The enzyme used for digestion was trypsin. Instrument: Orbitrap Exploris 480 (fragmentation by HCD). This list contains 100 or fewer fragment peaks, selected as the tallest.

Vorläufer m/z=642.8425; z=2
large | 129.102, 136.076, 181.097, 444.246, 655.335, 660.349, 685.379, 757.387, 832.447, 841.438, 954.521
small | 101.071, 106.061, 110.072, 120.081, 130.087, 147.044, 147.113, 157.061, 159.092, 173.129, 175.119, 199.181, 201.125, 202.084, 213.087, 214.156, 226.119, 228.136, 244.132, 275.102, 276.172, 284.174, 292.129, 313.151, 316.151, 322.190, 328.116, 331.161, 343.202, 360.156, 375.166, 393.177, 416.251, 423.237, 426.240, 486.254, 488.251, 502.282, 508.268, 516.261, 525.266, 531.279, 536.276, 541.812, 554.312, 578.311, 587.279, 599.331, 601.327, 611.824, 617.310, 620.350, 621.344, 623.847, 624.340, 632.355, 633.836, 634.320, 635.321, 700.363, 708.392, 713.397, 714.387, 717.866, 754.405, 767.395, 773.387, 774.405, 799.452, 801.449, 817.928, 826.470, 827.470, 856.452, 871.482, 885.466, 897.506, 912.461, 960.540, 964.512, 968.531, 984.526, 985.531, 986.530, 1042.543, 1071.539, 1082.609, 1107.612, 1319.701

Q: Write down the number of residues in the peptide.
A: 10 residues.

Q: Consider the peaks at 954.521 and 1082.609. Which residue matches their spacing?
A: Observed 128.088, residue mass 128.095, matched to lysine (K).

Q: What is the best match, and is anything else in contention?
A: SDKISVFWFR (99%)

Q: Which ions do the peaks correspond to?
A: 120.081: Imm-F, 159.092: Imm-W, 175.119: y1, 313.151: b3-H2O, 322.190: y2, 331.161: b3, 416.251: a4, 426.240: b4-H2O, 444.246: b4, 508.268: y3, 531.279: b5, 541.812: y8^2, 599.331: y9^2, 633.836: parent-H2O^2, 655.335: y4, 754.405: y5, 841.438: y6, 954.521: y7, 1082.609: y8
Likely also present: KIDEINILNASILAMHK/3 at m/z 641.70, with 147.113: y1, 284.174: y2, 486.254: b4, 799.452: y7, 826.470: b7, 984.526: y9